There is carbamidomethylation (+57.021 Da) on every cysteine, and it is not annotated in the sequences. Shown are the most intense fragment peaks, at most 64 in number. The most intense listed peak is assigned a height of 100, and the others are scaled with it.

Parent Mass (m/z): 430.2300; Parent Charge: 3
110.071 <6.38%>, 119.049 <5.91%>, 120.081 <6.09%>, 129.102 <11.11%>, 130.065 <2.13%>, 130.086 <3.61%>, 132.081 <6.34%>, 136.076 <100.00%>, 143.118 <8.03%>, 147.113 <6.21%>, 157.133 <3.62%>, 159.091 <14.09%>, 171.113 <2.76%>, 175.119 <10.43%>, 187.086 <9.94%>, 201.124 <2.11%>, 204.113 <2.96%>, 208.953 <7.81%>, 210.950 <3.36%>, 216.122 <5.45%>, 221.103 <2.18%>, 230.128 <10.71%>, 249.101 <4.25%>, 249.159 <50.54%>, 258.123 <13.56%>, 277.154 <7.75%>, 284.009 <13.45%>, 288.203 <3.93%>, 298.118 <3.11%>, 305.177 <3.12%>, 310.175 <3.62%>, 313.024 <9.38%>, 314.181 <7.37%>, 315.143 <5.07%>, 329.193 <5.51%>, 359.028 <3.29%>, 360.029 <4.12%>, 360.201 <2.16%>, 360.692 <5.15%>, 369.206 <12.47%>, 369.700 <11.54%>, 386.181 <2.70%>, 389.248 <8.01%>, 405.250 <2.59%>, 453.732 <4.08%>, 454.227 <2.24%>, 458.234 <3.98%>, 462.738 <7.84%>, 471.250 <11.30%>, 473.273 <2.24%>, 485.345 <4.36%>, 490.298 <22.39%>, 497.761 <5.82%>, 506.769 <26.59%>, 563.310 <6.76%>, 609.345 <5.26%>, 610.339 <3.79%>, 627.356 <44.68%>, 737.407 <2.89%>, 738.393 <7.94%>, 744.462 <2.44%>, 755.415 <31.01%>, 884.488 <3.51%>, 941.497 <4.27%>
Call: YLAWQHTTLR
Estimated probability: 99%
Lower-ranked matches: none close
PTMs: none
Theoretical neutral mass: 1287.6724 Da
Precursor error: -3.3 ppm
Intensity explained: 72%
Cleavages seen: 9 of 9
Protein: Glutathione S-transferase theta-1 (GSTT1, P30711)
Protein positions: 98-107
Protein's organism: Homo sapiens
Stretches of unproven order: none
Annotation: 175.119 (y1); 288.203 (y2); 389.248 (y3); 490.298 (y4); 627.356 (y5); 314.181 (y5(2+)); 755.415 (y6); 941.497 (y7); 471.250 (y7(2+)); 506.769 (y8(2+)); 563.310 (y9(2+)); 277.154 (b2); 473.273 (y4-NH3); 609.345 (y5-H2O); 305.177 (y5-H2O(2+)); 737.407 (y6-H2O); 738.393 (y6-NH3); 369.206 (y6-H2O(2+)); 369.700 (y6-NH3(2+)); 462.738 (y7-NH3(2+)); 497.761 (y8-H2O(2+)); 249.159 (a2); 230.128 (AW-CO internal); 258.123 (AW internal); 315.143 (WQ internal); 386.181 (AWQ internal); 110.071 (immonium H); 136.076 (immonium Y); 159.091 (immonium W)

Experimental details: The material is from Homo sapiens. MS/MS fragmentation: HCD.